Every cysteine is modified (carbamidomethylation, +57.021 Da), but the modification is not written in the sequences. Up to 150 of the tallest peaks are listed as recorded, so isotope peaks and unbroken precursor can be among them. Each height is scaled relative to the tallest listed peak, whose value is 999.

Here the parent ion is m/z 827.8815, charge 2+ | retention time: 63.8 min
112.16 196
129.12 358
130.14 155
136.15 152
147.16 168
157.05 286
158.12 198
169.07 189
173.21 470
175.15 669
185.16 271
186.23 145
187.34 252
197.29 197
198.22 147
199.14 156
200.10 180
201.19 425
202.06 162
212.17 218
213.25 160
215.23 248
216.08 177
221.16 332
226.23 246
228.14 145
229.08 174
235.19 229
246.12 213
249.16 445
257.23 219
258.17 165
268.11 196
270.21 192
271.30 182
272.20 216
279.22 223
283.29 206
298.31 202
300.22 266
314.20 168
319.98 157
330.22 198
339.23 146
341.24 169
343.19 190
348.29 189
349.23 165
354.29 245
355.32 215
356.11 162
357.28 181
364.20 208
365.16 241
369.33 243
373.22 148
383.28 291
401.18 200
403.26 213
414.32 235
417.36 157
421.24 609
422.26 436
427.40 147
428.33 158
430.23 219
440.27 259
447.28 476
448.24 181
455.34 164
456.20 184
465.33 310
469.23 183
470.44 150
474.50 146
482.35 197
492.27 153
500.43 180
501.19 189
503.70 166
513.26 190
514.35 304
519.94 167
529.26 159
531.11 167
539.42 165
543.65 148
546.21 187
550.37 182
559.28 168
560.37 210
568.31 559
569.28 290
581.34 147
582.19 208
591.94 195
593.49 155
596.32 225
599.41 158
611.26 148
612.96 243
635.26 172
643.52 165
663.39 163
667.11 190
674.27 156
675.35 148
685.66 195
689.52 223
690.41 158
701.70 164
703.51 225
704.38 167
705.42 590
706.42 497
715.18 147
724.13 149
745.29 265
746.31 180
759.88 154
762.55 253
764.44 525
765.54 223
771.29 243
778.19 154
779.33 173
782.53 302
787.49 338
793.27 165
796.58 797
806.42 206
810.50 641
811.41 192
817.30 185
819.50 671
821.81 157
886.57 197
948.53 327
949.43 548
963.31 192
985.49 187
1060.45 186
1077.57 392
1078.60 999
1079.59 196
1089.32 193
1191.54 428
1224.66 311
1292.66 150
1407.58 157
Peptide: M[Oxidation]TDTIENEHFFVR [firm]
Modified residues: oxidation on M1
Precursor mass error: +1.7 ppm
Intensity explained: 17%
Observed mass: 1653.748 Da
Annotated peaks: 175.15 is y1 | 221.16 is a2 | 249.16 is b2 | 257.23 is y2-NH3 | 364.20 is b3 | 403.26 is y3-H2O | 421.24 is y3 | 447.28 is b4-H2O | 448.24 is b4-H2O iso1 | 465.33 is b4 | 539.42 is y8++ | 550.37 is y4-H2O or a5 | 560.37 is b5-H2O | 568.31 is y4 | 705.42 is y5 | 948.53 is y7 | 1077.57 is y8

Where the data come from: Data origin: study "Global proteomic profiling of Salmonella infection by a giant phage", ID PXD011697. Taxon: Salmonella phage SPN3US. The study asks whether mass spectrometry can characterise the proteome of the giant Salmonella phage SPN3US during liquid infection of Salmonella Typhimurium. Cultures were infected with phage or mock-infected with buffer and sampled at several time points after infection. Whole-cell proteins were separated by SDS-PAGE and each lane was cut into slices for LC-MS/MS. Proteins were cut into peptides with trypsin. MS instrument: Orbitrap Fusion Lumos. Fragment masses are of low resolution, good to about 0.5 m/z.